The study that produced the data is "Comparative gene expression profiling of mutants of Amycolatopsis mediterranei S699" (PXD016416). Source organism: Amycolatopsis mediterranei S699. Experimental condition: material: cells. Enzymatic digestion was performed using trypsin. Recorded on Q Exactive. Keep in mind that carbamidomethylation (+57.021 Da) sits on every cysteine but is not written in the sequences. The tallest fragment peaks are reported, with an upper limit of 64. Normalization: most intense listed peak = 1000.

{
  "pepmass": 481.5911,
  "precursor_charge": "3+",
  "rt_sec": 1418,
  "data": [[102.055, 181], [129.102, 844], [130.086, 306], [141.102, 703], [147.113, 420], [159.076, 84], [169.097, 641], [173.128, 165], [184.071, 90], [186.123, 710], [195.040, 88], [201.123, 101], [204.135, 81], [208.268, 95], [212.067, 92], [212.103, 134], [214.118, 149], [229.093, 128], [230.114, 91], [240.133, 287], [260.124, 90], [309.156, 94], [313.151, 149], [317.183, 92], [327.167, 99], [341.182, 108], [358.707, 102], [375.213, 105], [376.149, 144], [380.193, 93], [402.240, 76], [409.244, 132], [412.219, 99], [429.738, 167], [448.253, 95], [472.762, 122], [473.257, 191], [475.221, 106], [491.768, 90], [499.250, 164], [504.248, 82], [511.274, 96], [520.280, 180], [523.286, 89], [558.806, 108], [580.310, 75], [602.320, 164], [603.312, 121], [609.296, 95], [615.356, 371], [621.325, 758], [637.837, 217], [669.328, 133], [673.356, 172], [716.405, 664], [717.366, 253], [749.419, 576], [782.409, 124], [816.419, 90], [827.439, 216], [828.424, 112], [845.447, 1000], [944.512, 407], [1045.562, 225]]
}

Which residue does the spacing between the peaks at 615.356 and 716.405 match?
gap=101.049; residue=threonine (T); residue mass=101.048

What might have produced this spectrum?
PAASATVETGRPTGK, 99%

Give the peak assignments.
imm(E) 102.055 | y_1-H2O+ 129.102 | y_1-NH3+ 130.086 | a_2+ 141.102 | y_1+ 147.113 | internal-AS 159.076 | b_2+ 169.097 | internal-TV-CO 173.128 | y_2-H2O+ 186.123 | internal-TV 201.123 | y_2+ 204.135 | internal-AAS-H2O 212.103 | internal-AAS 230.114 | b_3+ 240.133 | internal-SAT 260.124 | b_4-H2O+ 309.156 | b_4+ 327.167 | y_7++ 358.707 | b_5-H2O+ 380.193 | y_4+ 402.240 | y_9++ 472.762 | b_6+ 499.250 | y_10++ 523.286 | y_11++ 558.806 | b_7-H2O+ 580.310 | y_12++ 602.320 | y_6+ 615.356 | y_13++ 637.837 | y_14++ 673.356 | y_7+ 716.405 | y_8-H2O+ 827.439 | y_8+ 845.447 | y_9+ 944.512 | y_10+ 1045.562
Probably mixed in: NVKPDYVK/2 at m/z 481.77, with b_2+ 214.118 | y_3+ 409.244 | y_5+ 621.325 | y_6+ 749.419 | b_7+ 816.419